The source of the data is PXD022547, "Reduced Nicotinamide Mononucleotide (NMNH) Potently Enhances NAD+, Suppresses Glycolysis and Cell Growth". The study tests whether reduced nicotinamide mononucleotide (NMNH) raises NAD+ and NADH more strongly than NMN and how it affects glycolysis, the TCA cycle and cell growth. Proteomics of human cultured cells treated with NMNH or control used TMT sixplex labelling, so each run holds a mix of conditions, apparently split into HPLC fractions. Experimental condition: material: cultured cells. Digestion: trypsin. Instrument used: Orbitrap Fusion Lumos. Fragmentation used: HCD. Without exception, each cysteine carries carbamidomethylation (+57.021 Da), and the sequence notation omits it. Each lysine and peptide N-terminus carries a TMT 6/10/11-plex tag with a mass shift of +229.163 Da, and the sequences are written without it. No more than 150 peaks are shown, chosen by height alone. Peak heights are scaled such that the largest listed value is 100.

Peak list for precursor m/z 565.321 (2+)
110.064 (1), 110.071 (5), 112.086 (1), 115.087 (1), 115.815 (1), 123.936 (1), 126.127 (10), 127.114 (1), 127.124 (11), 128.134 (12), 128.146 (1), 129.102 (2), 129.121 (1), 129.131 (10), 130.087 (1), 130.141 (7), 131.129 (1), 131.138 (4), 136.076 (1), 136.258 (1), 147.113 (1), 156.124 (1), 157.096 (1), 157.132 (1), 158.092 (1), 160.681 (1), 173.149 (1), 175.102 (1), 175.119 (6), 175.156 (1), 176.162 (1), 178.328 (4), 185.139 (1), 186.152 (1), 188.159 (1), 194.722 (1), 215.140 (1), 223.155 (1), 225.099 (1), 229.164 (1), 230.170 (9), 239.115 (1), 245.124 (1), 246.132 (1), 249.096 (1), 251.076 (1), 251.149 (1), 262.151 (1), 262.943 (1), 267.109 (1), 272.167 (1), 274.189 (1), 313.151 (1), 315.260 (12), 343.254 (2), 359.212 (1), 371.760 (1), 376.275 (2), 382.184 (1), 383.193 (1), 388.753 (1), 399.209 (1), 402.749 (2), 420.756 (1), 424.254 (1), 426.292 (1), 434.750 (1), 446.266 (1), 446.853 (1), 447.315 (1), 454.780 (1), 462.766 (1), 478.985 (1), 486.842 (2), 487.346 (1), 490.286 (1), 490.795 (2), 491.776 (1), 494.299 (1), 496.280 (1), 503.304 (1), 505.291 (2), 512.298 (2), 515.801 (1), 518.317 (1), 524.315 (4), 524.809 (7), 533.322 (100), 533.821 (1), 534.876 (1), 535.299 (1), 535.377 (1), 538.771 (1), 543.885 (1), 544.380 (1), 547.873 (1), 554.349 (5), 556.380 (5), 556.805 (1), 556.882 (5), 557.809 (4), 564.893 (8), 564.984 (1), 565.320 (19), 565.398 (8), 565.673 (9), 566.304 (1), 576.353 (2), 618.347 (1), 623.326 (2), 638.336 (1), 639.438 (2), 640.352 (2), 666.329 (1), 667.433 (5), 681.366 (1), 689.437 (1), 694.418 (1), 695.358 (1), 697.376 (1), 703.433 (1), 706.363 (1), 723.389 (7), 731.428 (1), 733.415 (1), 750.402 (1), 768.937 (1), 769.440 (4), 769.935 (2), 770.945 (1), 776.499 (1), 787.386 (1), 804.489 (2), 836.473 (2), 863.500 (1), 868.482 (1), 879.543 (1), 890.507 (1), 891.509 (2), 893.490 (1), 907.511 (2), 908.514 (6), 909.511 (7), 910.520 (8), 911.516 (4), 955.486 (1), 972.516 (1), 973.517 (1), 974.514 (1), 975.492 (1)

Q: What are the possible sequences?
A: IM[+15.9949]QIHSR (confidence 0.99)

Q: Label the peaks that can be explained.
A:
y1: 175.119
y2: 262.151
y3: 399.209
y4: 512.298
y5: 640.352
y6: 787.386
b1: 343.254
b2: 490.286
b3: 618.347
b4: 731.428
b5: 868.482
b5++: 434.750
y1-NH3: 158.092
y2-NH3: 245.124
y3-NH3: 382.184
y5-NH3: 623.326
y6-CH4SO: 723.389
b2-CH4SO: 426.292
b3-CH4SO: 554.349
b4-CH4SO: 667.433
b5-CH4SO: 804.489
a1: 315.260
a4: 703.433
p-CH4SO++: 533.322
p-NH3++: 556.805
p++: 565.320
Imm-H: 110.071
Imm-R-NH3: 112.086
whole tag: 230.170
tag reporter: 126.127
tag reporter: 127.124
tag reporter: 128.134
tag reporter: 129.131
tag reporter: 130.141
tag reporter: 131.138
p-CH4SO++ iso1: 533.821

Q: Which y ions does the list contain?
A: y1, y2, y3, y4, y5 and y6.

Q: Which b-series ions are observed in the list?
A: b1, b2, b3, b4 and b5.

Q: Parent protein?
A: 26S proteasome regulatory subunit 6A (PSMC3, P17980), residues 365 to 371.

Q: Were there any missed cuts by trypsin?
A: Zero.